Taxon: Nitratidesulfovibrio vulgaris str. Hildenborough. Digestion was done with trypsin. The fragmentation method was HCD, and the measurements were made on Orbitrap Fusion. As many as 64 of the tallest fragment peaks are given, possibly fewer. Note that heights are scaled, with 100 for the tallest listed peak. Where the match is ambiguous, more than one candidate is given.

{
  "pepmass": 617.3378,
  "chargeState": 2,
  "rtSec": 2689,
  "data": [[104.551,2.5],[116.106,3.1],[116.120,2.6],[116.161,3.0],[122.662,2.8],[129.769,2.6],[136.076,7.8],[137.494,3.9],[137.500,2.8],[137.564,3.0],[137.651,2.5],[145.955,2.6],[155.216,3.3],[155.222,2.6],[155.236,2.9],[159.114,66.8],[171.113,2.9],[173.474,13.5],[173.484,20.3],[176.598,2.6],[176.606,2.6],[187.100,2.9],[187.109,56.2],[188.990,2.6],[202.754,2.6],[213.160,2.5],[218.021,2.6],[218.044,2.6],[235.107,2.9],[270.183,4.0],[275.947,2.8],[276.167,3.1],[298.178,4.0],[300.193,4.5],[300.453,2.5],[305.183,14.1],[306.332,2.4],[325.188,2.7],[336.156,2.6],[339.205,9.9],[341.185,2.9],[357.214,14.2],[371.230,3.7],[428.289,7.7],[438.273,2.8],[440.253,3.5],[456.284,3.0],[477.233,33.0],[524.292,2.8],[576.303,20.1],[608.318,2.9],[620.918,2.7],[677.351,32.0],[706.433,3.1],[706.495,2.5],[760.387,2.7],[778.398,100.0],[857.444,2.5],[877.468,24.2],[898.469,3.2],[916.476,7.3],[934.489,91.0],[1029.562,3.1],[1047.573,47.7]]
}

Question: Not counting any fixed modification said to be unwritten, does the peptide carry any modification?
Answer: Nope.

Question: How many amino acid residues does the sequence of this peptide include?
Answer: Its length is 13 residues.

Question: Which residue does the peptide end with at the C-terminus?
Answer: The residue is lysine (K).

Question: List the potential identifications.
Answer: SVLGVTTVGDGTK
Match confidence: 0.99

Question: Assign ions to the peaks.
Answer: y3+ +GTK 305.18 | y5+ +GD 477.23 | y6+ +V 576.30 | y7+ +T 677.35 | y8+ +T 778.40 | y9+ +V 877.47 | y10+ +G 934.49 | y11+ +L 1047.57 | y11++ 524.29 | b2+ +SV 187.11 | b3+ +L 300.19 | b4+ +G 357.21 | b5+ +V 456.28 | y8-H2O+ 760.39 | y10-H2O+ 916.48 | y11-H2O+ 1029.56 | b4-H2O+ 339.21 | b5-H2O+ 438.27 | a2+ 159.11 | a5+ 428.29 | internal-LG 171.11 | internal-VL 213.16 | internal-VLG 270.18 | internal-LGVT 371.23

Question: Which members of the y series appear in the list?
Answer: y3, y5, y6, y7, y8, y9, y10 and y11.